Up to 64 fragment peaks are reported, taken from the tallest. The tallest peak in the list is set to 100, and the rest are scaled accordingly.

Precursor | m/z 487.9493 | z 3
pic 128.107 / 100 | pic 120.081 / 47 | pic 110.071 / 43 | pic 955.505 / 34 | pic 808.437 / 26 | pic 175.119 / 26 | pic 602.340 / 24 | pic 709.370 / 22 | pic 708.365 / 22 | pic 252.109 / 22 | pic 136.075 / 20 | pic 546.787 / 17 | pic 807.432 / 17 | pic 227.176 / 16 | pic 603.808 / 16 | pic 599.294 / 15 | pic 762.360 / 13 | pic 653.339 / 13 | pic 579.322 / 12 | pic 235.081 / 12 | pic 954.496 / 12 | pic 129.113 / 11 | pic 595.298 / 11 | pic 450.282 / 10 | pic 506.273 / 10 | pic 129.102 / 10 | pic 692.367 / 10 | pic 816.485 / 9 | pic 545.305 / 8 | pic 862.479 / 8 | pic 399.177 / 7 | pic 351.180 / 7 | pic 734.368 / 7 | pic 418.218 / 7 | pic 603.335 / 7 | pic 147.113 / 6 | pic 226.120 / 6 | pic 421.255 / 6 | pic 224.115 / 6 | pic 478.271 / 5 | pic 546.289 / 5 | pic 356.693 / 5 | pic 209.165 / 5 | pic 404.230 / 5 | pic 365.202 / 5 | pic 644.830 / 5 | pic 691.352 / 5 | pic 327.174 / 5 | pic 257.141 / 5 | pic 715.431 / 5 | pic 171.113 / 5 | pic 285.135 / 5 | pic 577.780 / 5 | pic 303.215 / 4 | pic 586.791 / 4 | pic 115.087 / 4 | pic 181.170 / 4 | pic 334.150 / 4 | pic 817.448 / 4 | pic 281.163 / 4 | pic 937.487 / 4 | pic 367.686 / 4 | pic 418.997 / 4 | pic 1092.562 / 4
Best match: (+42.01)-KIHPQTIIAGWR
Probability: 65%
Precursor neutral mass: 1460.826 Da
Fragment annotation:
175.119: y1
418.218: y3
602.340: y5
715.431: y6
171.113: b1
421.255: b3
404.230: b3-NH3
365.202: b6-H2O²⁺
110.071: immonium H
129.113: immonium R

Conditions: Protein cleavage by trypsin. The method of fragmentation was HCD.